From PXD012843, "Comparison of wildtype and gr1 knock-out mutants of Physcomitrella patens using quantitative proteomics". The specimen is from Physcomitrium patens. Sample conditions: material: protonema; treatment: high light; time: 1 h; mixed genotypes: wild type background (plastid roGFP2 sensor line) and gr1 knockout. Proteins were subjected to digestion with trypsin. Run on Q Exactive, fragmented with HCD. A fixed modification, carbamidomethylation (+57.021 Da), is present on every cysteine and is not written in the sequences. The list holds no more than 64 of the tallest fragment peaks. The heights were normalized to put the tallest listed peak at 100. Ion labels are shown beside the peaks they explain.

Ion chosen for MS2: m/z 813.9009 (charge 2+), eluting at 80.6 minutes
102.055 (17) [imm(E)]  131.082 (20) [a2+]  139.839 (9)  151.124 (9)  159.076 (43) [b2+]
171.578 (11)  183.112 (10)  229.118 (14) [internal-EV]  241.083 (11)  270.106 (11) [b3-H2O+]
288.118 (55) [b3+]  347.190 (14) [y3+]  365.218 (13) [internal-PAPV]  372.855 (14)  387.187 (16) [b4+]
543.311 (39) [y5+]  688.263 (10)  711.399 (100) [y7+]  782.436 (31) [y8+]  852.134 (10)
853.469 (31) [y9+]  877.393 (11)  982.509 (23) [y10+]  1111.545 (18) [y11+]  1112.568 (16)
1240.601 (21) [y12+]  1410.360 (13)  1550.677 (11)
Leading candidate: SAEVEEEAAPAPVAEK (confidence 99%)
Modifications: none | Monoisotopic mass: 1625.7784 Da | Precursor error: +5.4 ppm | Intensity explained: 77% | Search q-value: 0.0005 | Species: Physcomitrium patens | Stretches of unproven order: S1-A2, P10-A11, P12-V13, A14-K16